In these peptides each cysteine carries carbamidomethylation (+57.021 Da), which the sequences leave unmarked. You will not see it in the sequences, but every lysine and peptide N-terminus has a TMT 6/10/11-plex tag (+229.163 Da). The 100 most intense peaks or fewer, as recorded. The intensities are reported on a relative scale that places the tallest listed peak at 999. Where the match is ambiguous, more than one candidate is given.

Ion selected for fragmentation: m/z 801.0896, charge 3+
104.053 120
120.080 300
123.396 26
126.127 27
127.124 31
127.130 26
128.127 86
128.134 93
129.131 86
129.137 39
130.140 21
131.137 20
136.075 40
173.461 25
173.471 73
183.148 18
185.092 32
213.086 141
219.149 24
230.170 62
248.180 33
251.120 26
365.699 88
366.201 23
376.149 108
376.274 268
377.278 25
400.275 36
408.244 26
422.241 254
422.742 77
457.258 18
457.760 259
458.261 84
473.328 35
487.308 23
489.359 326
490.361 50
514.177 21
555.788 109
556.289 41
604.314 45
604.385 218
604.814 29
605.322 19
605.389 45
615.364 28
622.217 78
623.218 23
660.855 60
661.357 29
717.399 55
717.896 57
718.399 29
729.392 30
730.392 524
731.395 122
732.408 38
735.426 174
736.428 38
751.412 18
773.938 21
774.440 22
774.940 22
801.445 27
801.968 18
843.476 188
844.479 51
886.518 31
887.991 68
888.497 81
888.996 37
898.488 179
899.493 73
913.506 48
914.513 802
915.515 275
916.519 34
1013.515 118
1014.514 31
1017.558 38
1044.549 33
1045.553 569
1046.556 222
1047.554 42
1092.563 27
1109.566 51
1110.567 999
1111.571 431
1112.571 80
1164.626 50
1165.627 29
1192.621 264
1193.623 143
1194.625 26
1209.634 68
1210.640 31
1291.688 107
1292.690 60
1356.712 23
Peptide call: GISQDLAMFVPDYMDIK (0.99)
Modifications: only the fixed ones | Elemental formula: C103[13C]8H175N21[15N]2O31S2 | Theoretical neutral mass: 2400.2475 Da | Precursor error: -0.2 ppm | Matched intensity: 81% | Bonds covered: 15 of 16 | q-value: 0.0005 | Species: Chaetomium thermophilum | Residues whose order the peaks leave open: G1-I2
Interpreted peaks:
imm M	104.053
imm F	120.080
reporter ion	126.127
reporter ion	127.124
reporter ion	127.130
reporter ion	128.127
reporter ion	128.134
reporter ion	129.131
reporter ion	129.137
reporter ion	130.140
reporter ion	131.137
imm Y	136.075
int(PD-CO)	185.092
int(PD)	213.086
cleaved tag	230.170
int(PDY)	376.149
y(1)	376.274
y(1) iso1	377.278
b(2)	400.275
b(3)	487.308
y(2)	489.359
y(2) iso1	490.361
y(7)(2+)	555.788
y(7)(2+) iso1	556.289
y(3)	604.385
y(3) iso1	605.389
b(4)	615.364
int(PDYMD)	622.217
int(PDYMD) iso1	623.218
b(5)	730.392
b(5) iso1	731.395
y(4)	735.426
y(4) iso1	736.428
b(6)	843.476
b(6) iso1	844.479
a(7)	886.518
y(5)	898.488
y(5) iso1	899.493
b(7)	914.513
b(7) iso1	915.515
b(7) iso2	916.519
y(6)	1013.515
y(6) iso1	1014.514
a(8)	1017.558
b(8)	1045.553
b(8) iso1	1046.556
b(8) iso2	1047.554
y(7)-H2O	1092.563
y(7)	1110.567
y(7) iso1	1111.571
y(7) iso2	1112.571
a(9)	1164.626
a(9) iso1	1165.627
b(9)	1192.621
b(9) iso1	1193.623
b(9) iso2	1194.625
y(8)	1209.634
y(8) iso1	1210.640
b(10)	1291.688
b(10) iso1	1292.690
y(9)	1356.712

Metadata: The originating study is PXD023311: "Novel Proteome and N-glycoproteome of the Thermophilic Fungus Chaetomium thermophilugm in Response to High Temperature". Derived from Thermochaetoides thermophila. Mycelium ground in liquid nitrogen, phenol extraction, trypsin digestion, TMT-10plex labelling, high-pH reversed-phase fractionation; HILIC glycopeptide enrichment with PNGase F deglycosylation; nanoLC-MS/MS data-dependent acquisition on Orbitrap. Digest: trypsin. The instrument was Q Exactive Plus, and the fragmentation method was HCD.